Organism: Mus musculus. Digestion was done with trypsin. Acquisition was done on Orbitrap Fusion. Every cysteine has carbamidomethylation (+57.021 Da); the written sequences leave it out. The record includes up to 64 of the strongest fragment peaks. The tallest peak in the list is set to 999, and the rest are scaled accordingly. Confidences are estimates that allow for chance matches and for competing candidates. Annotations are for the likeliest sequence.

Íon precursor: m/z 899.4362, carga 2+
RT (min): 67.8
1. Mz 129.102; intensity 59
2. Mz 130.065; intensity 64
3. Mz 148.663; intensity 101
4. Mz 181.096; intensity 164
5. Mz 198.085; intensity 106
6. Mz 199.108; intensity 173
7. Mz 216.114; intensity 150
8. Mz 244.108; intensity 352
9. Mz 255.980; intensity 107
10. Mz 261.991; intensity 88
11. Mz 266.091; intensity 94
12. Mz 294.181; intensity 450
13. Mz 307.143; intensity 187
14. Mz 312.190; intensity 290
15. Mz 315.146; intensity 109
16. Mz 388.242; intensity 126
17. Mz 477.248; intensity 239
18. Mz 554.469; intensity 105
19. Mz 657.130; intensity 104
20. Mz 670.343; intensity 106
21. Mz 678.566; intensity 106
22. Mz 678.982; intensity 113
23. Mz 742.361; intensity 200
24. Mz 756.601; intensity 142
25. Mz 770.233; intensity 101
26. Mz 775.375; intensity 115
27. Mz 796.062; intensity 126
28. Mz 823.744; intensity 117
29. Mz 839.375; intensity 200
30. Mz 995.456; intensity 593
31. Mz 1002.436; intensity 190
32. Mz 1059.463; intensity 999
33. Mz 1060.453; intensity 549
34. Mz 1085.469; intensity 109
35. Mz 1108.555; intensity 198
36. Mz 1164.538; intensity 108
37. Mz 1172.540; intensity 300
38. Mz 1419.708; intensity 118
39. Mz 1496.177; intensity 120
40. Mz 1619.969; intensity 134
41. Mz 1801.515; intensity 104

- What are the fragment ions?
  y2 +CK at 307.143; y4 +GL at 477.248; y7 +SM[Oxidation]Q at 839.375; y8 +Y at 1002.436; y9 +G at 1059.463; y10 +I at 1172.540; y13(2+) +PTL at 742.361; b2 +GW at 244.108; b3 +A at 315.146; y1-H2O at 129.102; y7-CH4SO at 775.375; y9-CH4SO at 995.456; a2 at 216.114; PTL-H2O internal at 294.181; PTL internal at 312.190

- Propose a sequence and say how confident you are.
  GWAPTLIGYSM[Oxidation]QGLCK - 99%

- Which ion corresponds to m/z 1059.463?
  Ion: y9. m/z: 1059.463. Corresponds to the last 9 residues (GYSMQGLCK), charge 1+.

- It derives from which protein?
  Solute carrier family 25 member 3 (Slc25a3, Q8VEM8), residues 117 to 132.